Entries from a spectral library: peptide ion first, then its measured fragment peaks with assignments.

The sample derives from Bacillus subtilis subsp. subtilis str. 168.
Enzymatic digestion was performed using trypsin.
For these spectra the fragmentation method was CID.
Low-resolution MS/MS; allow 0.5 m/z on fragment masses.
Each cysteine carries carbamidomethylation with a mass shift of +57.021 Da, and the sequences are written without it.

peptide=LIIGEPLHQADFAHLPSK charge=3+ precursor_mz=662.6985
199.16: 3 a2
227.19: 4 b2
331.18: 1
400.50: 1
526.25: 1
581.24: 2
587.56: 23 y16+++
588.68: 1
625.19: 4 y17+++
626.16: 1
637.04: 3
640.71: 1
641.47: 2
645.44: 2
648.39: 1
649.50: 1
650.63: 1
651.52: 2
652.33: 2
653.73: 3
654.47: 2
696.95: 1
731.18: 10 y13++
731.92: 2
795.45: 2
796.28: 2
797.18: 1
799.55: 1
824.16: 32 y15++
825.11: 7
871.74: 3
872.68: 1
880.74: 100 y16++
881.58: 25
937.29: 2 y17++
Chance of being right: 0.99

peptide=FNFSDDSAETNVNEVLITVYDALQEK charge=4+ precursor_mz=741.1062
404.26: 12 y3
517.35: 9 y4
533.54: 12
609.29: 14
633.64: 8
634.67: 11
654.50: 31
655.39: 17
660.50: 25
664.20: 11
665.04: 13
666.46: 9
687.61: 74
688.29: 14
692.47: 8
693.72: 25
694.47: 10
703.18: 31 y6
704.39: 9
705.37: 10
713.58: 11
722.03: 11
723.32: 32
724.43: 21
726.36: 9 b6
729.46: 10
751.48: 10
809.56: 12
813.40: 8 b7
817.87: 20 y14++
835.68: 15 b15++
842.79: 13
847.97: 12
850.41: 9
853.41: 8
856.88: 13
865.86: 9
866.49: 100 y7
867.54: 53
868.62: 14
874.44: 11
883.23: 29
884.33: 14
891.80: 9
899.40: 14
900.20: 9
900.88: 14
924.94: 11
939.84: 17
965.60: 12 y8
966.58: 10
974.96: 9 y17++
975.82: 10
981.30: 24
982.23: 12
990.34: 20
999.39: 11
1013.50: 11 b9
1031.28: 12
1039.42: 23
1040.29: 15
1066.60: 21 y9
1067.63: 10 y9 13C
1214.60: 17
Chance of being right: 0.99